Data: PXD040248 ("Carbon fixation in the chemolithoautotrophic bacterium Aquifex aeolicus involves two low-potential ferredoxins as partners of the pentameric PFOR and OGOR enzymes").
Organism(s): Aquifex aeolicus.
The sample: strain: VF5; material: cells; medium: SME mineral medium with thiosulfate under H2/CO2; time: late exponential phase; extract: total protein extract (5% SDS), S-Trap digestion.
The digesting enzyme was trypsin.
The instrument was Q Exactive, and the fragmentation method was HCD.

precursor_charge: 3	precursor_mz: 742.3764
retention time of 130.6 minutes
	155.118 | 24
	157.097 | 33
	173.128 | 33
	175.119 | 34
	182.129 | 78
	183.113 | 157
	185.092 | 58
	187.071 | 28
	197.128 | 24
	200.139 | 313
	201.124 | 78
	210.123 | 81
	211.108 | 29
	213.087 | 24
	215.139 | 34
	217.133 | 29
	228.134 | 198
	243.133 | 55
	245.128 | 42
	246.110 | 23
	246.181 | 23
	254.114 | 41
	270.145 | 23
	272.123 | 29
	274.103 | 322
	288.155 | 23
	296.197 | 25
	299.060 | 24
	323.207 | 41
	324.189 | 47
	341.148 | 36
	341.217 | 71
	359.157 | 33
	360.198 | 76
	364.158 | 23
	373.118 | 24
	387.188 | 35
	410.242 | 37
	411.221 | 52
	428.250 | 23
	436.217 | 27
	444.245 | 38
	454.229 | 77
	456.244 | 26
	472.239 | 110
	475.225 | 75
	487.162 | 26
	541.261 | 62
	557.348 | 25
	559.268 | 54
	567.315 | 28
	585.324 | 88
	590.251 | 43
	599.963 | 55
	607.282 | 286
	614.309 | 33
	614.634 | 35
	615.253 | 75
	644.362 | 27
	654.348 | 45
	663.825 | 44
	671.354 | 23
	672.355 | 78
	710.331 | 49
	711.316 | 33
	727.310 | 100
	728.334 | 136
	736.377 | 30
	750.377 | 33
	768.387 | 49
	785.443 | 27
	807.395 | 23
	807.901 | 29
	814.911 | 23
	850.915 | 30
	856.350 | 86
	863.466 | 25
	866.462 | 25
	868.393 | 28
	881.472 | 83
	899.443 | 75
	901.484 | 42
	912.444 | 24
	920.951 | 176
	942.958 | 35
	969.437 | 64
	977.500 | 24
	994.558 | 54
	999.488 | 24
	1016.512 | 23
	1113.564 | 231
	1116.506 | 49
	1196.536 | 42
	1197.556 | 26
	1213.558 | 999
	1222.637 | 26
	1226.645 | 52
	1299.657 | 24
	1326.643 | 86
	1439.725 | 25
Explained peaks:
- 157.097: int SP-28
- 173.128: int IS-28
- 175.119: y1
- 183.113: int IS-18
- 185.092: int SP
- 187.071: int DA
- 200.139: a2
- 201.124: int IS
- 210.123: b2-18
- 211.108: b2-17
- 215.139: int LE-28
- 217.133: int PF-28
- 228.134: b2
- 243.133: int LE
- 245.128: int PF
- 254.114: int SPS-18
- 270.145: int SSL-18
- 272.123: int SPS
- 288.155: int SSL
- 323.207: b3-18
- 324.189: b3-17
- 341.217: b3
- 359.157: int SPSS
- 360.198: y3
- 364.158: y6^2
- 410.242: b4-18
- 411.221: b4-17
- 428.250: b4
- 472.239: int PSSSL
- 475.225: y4
- 585.324: int PSSSLI
- 590.251: y5
- 607.282: y10^2
- 663.825: y11^2
- 727.310: y6
- 736.377: prec-18^3
- 768.387: b8-18
- 807.395: y14^2
- 807.901: y14^2 isotope
- 850.915: y15^2
- 856.350: y7
- 881.472: b9-18
- 899.443: y16^2
- 942.958: y17^2
- 969.437: y8
- 994.558: b10-18
- 1116.506: y9
- 1196.536: y10-17
- 1213.558: y10
- 1326.643: y11
- 1439.725: y12
Proposed sequence: QVISPSSSLIPFLEHDDANR
Confidence: firm
Alternatives: none
Elemental formula: C97H153N27O33; Matched intensity: 63%; Bond coverage: 16 of 19; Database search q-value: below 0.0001; Protein match: DNA-directed RNA polymerase subunit beta (rpoB, O67762); Position in protein: 740-759; Organism: Aquifex aeolicus; Neutral mass: 2224.107 Da; Order taken from the database: Q1-V2, A18-N19
Probable co-eluting peptide: SGELPDC(+57.02)NKLPDTYFMLVK [z=3] - y2 246.181, b3 274.103, b4 387.188, y7 901.484, y8 1016.512, y9 1113.564, y10 1226.645